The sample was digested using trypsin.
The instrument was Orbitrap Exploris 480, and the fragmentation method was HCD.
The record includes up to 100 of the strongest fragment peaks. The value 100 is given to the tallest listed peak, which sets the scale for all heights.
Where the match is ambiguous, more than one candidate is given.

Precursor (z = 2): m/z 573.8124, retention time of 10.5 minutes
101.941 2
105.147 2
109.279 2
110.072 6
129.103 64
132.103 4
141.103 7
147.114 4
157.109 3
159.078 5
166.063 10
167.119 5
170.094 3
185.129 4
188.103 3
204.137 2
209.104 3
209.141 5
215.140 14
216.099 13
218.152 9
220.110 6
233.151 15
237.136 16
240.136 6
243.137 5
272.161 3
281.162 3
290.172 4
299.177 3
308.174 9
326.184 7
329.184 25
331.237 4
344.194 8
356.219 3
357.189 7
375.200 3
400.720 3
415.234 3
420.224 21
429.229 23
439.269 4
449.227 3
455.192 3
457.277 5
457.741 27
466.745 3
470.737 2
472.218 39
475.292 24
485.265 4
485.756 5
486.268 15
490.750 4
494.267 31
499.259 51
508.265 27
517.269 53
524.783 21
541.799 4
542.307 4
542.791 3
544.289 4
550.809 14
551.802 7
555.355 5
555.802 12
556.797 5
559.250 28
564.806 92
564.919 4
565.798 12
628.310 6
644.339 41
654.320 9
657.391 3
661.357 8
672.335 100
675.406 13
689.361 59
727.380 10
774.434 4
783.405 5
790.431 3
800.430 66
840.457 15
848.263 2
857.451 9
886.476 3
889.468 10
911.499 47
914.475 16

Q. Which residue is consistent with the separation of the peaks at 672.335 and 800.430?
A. gap=128.095; residue=lysine (K); residue mass=128.095

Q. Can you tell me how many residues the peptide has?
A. 11 amino acid residues.

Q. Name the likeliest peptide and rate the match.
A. RAEDSLKGGTL
Confidence: confident

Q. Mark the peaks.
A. 132.103 -> y1 | 159.078 -> GT internal | 215.140 -> y2-H2O | 216.099 -> GGT internal | 233.151 -> y2 | 272.161 -> y3-H2O | 290.172 -> y3 | 329.184 -> y4-H2O | 344.194 -> KGGT internal | 357.189 -> b3 | 400.720 -> b7++ | 420.224 -> b8-H2O++ | 429.229 -> b8++ | 449.227 -> b9-NH3++ | 455.192 -> b4-NH3 | 457.277 -> y5-H2O | 457.741 -> b9++ | 472.218 -> b4 | 475.292 -> y5 | 499.259 -> b10-H2O++ | 508.265 -> b10++ | 559.250 -> b5 | 564.806 -> precursor-H2O++ | 644.339 -> a6 | 654.320 -> b6-H2O | 657.391 -> y7-H2O | 672.335 -> b6 | 675.406 -> y7 | 783.405 -> b7-NH3 | 790.431 -> y8 | 800.430 -> b7 | 857.451 -> b8 | 886.476 -> a9 | 914.475 -> b9

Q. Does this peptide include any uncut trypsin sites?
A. 2 (after R1 and K7).